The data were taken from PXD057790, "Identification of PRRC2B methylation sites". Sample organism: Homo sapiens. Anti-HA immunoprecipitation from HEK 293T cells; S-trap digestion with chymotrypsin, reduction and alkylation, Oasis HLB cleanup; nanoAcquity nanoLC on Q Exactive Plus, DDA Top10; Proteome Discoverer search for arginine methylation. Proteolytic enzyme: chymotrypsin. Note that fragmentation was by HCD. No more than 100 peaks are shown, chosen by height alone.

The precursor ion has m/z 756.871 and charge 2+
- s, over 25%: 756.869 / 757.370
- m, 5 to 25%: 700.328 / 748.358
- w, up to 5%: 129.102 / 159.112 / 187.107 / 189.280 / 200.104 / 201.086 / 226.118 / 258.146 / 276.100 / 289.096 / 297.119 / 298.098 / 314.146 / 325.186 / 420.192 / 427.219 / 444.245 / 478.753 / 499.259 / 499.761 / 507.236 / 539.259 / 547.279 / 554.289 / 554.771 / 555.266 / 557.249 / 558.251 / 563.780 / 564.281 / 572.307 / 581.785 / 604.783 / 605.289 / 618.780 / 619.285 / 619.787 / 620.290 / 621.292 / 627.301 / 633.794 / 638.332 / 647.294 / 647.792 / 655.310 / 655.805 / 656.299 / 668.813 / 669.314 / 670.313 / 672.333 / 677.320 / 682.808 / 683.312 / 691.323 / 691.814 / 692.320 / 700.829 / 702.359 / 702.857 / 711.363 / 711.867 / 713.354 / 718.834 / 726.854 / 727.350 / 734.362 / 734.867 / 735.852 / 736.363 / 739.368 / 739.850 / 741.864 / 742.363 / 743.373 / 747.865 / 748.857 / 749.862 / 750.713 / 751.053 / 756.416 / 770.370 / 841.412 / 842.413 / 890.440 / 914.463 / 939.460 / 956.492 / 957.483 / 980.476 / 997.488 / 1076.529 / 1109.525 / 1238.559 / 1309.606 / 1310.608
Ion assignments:
159.11	a2
187.11	b2
201.09	int AE
258.15	b3
289.10	int C(cam)GA
298.10	int HC(cam)
420.19	y4
478.75	b9^2
499.26	y9^2
499.76	y9^2 M+1
547.28	b10^2
554.77	y10-H2O^2
555.27	y10-NH3^2
557.25	y5
558.25	y5 M+1
563.78	y10^2
564.28	y10^2 M+1
618.78	b11-NH3^2
619.29	b11-NH3^2 M+1
619.79	b11-NH3^2 M+2
620.29	b11-NH3^2 M+3
627.30	b11^2
647.29	b12-NH3^2
647.79	b12-NH3^2 M+1
655.31	b6-NH3
672.33	b6
682.81	b13-NH3^2
683.31	b13-NH3^2 M+1
691.32	b13^2
713.35	y6
747.87	p-H2O^2
748.36	p-NH3^2
748.86	p-NH3^2 M+1
756.87	p^2
757.37	p^2 M+1
770.37	y7
841.41	y8
842.41	y8 M+1
939.46	b9-NH3
956.49	b9
980.48	y9-NH3
1076.53	b10-NH3
1109.53	y10-NH3
1238.56	y11-NH3
1309.61	y12-NH3
1310.61	y12-NH3 M+1
Best hit: SVAEERAGRHC(cam)GAL (99%)
Explained intensity: 87% | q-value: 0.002 | Protein: Large ribosomal subunit protein eL15 (RPL15, P61313) | Residues: 100-113 | Neutral mass: 1511.727 Da